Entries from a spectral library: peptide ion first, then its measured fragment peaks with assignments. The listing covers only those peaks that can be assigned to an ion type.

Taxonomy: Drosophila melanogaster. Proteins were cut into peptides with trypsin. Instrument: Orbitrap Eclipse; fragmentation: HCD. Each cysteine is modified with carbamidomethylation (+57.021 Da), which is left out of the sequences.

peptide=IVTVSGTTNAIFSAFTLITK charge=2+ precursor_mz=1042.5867
173.1281	38	internal VT-CO
185.1645	57	a2
201.1230	44	internal VT
213.1595	79	b2
248.1599	33	y2
270.1451	13	internal TVS-H2O
288.1556	21	internal TVS
296.1972	95	b3-H2O
314.2072	84	b3
361.2444	18	y3
395.2652	34	b4-H2O
474.3280	34	y4
575.3750	32	y5
722.4424	31	y6
793.4798	27	y7
880.5101	52	y8
944.5060	14	b10
1027.5800	100	y9
1140.6605	49	y10
1211.7001	29	y11
1308.7156	11	y12-NH3
1325.7410	36	y12
1426.7897	43	y13
1527.8414	21	y14
1528.8319	30	y14 M+1
1567.8459	14	y15-NH3
1584.8550	50	y15
1654.8782	26	y16-NH3
1671.8910	71	y16
ID confidence: 99%